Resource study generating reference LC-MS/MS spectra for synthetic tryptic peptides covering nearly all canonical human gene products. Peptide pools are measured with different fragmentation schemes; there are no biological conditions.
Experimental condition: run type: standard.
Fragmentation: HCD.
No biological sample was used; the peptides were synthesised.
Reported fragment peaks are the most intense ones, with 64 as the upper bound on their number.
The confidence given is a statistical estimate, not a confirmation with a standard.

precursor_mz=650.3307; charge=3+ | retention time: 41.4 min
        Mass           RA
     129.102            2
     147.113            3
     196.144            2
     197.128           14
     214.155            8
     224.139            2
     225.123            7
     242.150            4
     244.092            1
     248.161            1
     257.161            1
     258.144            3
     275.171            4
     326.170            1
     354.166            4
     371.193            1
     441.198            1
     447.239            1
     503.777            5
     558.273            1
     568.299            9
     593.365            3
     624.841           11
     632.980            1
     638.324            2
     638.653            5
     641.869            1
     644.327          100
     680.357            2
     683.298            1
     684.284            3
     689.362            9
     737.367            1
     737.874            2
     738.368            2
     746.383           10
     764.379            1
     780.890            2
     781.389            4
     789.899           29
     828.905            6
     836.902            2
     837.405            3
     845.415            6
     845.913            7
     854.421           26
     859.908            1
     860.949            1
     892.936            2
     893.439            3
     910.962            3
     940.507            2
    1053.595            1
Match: QLESNEIEIRFWEQK, 99%
Molecular formula: C87H133N23O28; Mass error: +0.6 ppm; Measured neutral mass: 1947.970 Da
Assignments:
129.102,y1-H2O
147.113,y1
214.155,a2
224.139,b2-H2O
225.123,b2-NH3
242.150,b2
244.092,int. NE
257.161,y2-H2O
258.144,y2-NH3
275.171,y2
354.166,b3-NH3
371.193,b3
441.198,b4-NH3
447.239,y6++
503.777,y7++
568.299,y8++
624.841,y9++
644.327,precursor-H2O+++
683.298,b6-H2O
684.284,b6-NH3
689.362,y10++
737.367,y5
737.874,y11-NH3++
746.383,y11++
764.379,b12-H2O++
780.890,y12-H2O++
781.389,y12-NH3++
789.899,y12++
828.905,b13-H2O++
845.415,y13-H2O++
845.913,y13-NH3++
854.421,y13++
892.936,b14-H2O++
893.439,b14-H2O++ isotope
910.962,y14++